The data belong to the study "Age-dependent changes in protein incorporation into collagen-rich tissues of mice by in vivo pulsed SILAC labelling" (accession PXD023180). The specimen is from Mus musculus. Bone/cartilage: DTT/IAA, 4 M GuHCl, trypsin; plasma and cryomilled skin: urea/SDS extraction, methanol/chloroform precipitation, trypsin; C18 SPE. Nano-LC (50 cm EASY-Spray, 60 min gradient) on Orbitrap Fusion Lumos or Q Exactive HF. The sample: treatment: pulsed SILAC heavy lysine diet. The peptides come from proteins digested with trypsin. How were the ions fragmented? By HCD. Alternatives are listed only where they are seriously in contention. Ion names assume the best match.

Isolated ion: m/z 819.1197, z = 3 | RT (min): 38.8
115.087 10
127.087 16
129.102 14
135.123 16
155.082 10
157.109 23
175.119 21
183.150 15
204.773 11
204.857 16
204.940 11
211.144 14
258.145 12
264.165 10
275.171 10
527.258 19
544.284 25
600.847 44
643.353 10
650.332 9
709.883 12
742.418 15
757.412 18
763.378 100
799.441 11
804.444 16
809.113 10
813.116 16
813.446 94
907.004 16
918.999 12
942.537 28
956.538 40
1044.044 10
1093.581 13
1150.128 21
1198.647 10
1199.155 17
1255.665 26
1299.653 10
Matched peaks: 127.09: b2-17^2+, 155.08: PG internal, 157.11: y1-18, 175.12: y1, 527.26: y5-17, 544.28: y5, 600.85: b11^2+, 643.35: y6, 742.42: y7, 757.41: b14^2+, 813.12: precursor-18^3+, 813.45: precursor-17^3+, 907.00: b17^2+, 919.00: y18^2+, 942.54: y9, 956.54: b18^2+, 1044.04: y20^2+, 1093.58: y21^2+, 1150.13: y22^2+, 1255.67: y12
Suggested sequence: RIVYSPVAGTRPSESIVVPGNTR (highly likely)
Modifications: none | Matched intensity: 59% | Cleavages seen: 10 of 22 | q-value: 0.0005 | Protein: Collagen alpha-1(XII) chain (Col12a1, Q60847) | Protein's organism: Mus musculus | Specificity: one end was not made by the enzyme | Residues whose order the peaks leave open: Y4-S5, P6-R11, P12-E14, S15-I16, P19-T22